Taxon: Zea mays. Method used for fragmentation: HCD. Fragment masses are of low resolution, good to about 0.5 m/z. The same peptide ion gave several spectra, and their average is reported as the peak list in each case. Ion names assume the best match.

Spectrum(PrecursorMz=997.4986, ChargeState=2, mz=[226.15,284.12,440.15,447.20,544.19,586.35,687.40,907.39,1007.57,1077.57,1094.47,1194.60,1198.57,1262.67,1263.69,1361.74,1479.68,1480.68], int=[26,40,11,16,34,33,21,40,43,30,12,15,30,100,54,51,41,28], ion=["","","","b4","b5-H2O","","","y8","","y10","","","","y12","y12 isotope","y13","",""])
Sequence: EFVADAVNAAVLSTNPTM(ox)K (0.90)
Molecular formula: C86H140N22O30S